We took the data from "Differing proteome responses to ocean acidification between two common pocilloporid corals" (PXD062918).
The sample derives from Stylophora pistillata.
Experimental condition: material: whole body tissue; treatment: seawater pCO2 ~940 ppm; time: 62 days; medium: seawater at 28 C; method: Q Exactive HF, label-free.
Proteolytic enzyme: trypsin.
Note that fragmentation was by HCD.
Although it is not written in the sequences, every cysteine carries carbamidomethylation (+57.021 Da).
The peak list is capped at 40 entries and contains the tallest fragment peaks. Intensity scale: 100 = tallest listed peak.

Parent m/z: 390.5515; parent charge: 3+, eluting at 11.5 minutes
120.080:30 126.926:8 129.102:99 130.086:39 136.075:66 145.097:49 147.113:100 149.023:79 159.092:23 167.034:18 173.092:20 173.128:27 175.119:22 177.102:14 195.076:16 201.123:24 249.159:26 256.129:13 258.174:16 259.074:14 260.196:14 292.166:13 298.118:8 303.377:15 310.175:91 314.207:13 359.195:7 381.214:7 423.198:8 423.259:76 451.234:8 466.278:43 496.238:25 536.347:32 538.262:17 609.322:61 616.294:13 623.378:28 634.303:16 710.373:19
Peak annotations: 147.113 y1 +K | 310.175 y2 +Y | 423.259 y3 +L | 536.347 y4 +L | 623.378 y5 +S | 359.195 b3 +TKE | 634.303 b6 +STS | 129.102 y1-18 | 130.086 y1-17 | 292.166 y2-18 | 616.294 b6-18 | 314.207 int SLL | 136.075 Y immonium
First choice: TKESTSLLYK, almost certain, 99%
Explained intensity: 49%
Cleavages seen: 6 of 9
Taxon: Stylophora pistillata
Neutral mass: 1168.633 Da